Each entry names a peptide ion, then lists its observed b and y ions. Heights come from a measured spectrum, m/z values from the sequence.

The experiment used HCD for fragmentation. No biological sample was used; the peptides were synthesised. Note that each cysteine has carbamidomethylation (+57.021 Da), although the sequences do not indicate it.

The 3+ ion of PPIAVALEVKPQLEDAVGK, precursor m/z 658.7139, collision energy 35
147.113 88 y1
195.113 26 b2
204.134 84 y2
303.203 10 y3
374.240 34 y4
379.234 47 b4
478.302 53 b5
478.756 69 y9++
489.267 15 y5
542.803 12 y10++
549.340 38 b6
618.309 23 y6
662.424 27 b7
713.401 19 y13++
731.393 35 y7
748.920 34 y14++
791.466 57 b8
800.951 14 b15++
833.972 29 y16++
836.469 18 b16++
859.452 20 y8
890.514 36 y17++
890.535 36 b9
956.505 100 y9
1084.600 14 y10

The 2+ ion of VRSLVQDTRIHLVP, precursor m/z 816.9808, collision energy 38
116.071 11 y1
215.139 5 y2
256.177 17 b2
343.209 4 b3
456.293 5 b4
528.301 16 b9++
555.361 9 b5
653.373 28 b11++
683.420 8 b6
709.915 28 b12++
759.449 36 b13++
798.447 100 b7
835.515 88 y7
950.542 4 y8
1078.600 8 y9
1177.669 9 y10
1290.753 4 y11
1377.785 16 y12

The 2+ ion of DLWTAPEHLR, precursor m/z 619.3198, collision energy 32
175.119 7 y1
229.118 13 b2
288.203 4 y2
326.182 10 y5++
361.701 7 y6++
412.225 4 y7++
415.198 11 b3
425.262 9 y3
505.264 15 y8++
516.245 8 b4
554.305 3 y4
561.806 1 y9++
587.282 1 b5
651.357 100 y5
722.394 54 y6
823.442 90 y7
950.437 1 b8
1009.521 22 y8
1063.521 1 b9

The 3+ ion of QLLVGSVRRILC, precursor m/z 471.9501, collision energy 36
179.048 27 y1
242.150 13 b2
454.302 13 b4
480.774 75 y8++
530.308 70 y9++
586.850 100 y10++
643.392 19 y11++

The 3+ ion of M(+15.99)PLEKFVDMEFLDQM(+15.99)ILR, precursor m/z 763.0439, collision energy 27
175.119 21 y1
245.095 5 b2
288.203 16 y2
338.694 3 y5++
358.180 6 b3
396.208 7 y6++
401.287 13 y3
452.750 11 y7++
487.222 4 b4
488.744 9 b8++
526.284 14 y8++
548.323 13 y4
554.264 7 b9++
615.317 3 b5
618.786 36 b10++
676.381 35 y5
692.320 32 b11++
748.862 6 b12++
762.385 4 b6
763.373 49 y12++
791.408 100 y6
806.375 7 b13++
861.454 8 b7
870.405 3 b14++
900.955 2 y14++
904.492 66 y7
943.922 5 b15++
965.476 3 y15++
976.481 8 b8
1000.464 2 b16++
1022.018 3 y16++
1051.560 40 y8
1070.544 4 y17++
1107.521 7 b9
1180.603 12 y9
1236.564 20 b10
1311.644 2 y10
1383.632 8 b11
1426.671 2 y11

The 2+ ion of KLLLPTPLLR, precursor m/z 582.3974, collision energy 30
175.119 4 y1
242.186 8 b2
348.724 3 y6++
355.270 10 b3
405.266 2 y7++
468.354 25 b4
498.340 3 y4
565.407 1 b5
599.388 2 y5
696.440 100 y6
809.524 24 y7
876.592 1 b8
922.608 41 y8
989.676 1 b9
1035.693 17 y9

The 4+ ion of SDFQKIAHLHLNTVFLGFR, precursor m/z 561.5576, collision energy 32
175.119 13 y1
203.066 4 b2
322.187 6 y2
379.209 45 y3
464.238 4 b8++
468.918 14 b12+++
478.193 4 b4
492.293 44 y4
502.600 9 b13+++
589.309 13 b10++
622.340 5 b16+++
639.361 100 y5
645.851 15 b11++
702.873 27 b12++
719.372 4 b6
738.430 5 y6
753.397 30 b13++
802.931 7 b14++
839.477 7 y7
876.465 7 b15++
927.468 4 b8
953.520 5 y8
1040.552 5 b9

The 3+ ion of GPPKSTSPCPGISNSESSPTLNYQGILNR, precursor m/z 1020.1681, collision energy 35
155.081 75 b2
175.119 48 y1
252.134 17 b3
289.162 22 y2
380.229 10 b4
402.246 44 y3
467.261 12 b5
515.330 9 y4
568.309 7 b6
572.352 60 y5
644.854 5 y11++
655.341 31 b7
700.410 40 y6
842.386 5 b17++
863.473 64 y7
912.424 35 b9
977.516 86 y8
1009.477 8 b10
1025.514 5 y19++
1066.499 16 b11
1090.600 34 y9
1179.583 13 b12
1191.648 27 y10
1288.701 100 y11
1375.733 20 y12
1462.765 27 y13
1591.807 11 y14
1678.839 5 y15

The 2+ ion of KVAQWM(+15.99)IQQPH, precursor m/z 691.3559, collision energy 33
156.077 86 y1
228.171 8 b2
253.130 100 y2
299.208 8 b3
380.694 3 b6++
381.188 10 y3
427.266 3 b4
478.226 2 y7++
501.266 2 b8++
509.247 8 y4
565.295 2 b9++
613.346 5 b5
622.331 11 y5
760.381 7 b6
769.366 7 y6
873.465 7 b7
955.445 7 y7
1001.524 6 b8
1129.582 6 b9
1154.541 6 y9
1253.609 2 y10

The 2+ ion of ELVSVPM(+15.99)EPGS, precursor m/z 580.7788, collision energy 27
163.071 2 y2
243.134 100 b2
260.124 25 y3
342.202 25 b3
429.234 18 b4
528.303 8 b5
633.255 31 y6
732.323 8 y7
819.355 19 y8
918.424 16 y9

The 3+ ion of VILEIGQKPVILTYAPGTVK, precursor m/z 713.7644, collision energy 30
147.113 10 y1
213.160 100 b2
246.181 6 y2
251.155 2 y5++
326.244 29 b3
347.229 4 y3
404.250 3 y4
418.729 3 y8++
441.276 2 b8++
455.286 44 b4
489.803 5 b9++
501.303 100 y5
539.337 4 b10++
568.370 12 b5
572.340 46 y6
595.879 3 b11++
625.392 3 b6
629.874 2 y12++
652.421 3 b12++
693.921 14 y13++
702.945 2 b13++
735.404 52 y7
753.451 7 b7
786.461 24 y15++
836.451 63 y8
843.003 32 y16++
881.545 5 b8
907.525 23 y17++
949.535 33 y9
964.067 61 y18++
978.598 12 b9
1020.609 2 y19++
1062.619 10 y10
1077.667 14 b10
1161.688 2 y11
1190.751 11 b11
1258.741 40 y12
1303.835 2 b12
1386.836 4 y13

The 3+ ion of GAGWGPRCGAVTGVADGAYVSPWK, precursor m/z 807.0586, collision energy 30
129.066 5 b2
147.113 18 y1
186.087 14 b3
333.192 14 y2
372.167 5 b4
429.188 7 b5
430.245 100 y3
485.719 19 b10++
517.277 91 y4
535.253 12 b11++
585.777 7 b12++
614.288 41 b13++
616.345 33 y5
663.822 17 b14++
699.341 8 b15++
779.409 46 y6
785.365 12 b17++
842.373 7 b8
850.446 17 y7
907.467 53 y8
970.431 40 b10
995.994 9 y19++
1022.494 78 y9
1024.505 33 y20++
1069.500 45 b11
1093.531 89 y10
1170.547 12 b12
1192.600 10 y11
1227.569 39 b13
1249.621 21 y12
1326.637 10 b14
1350.669 15 y13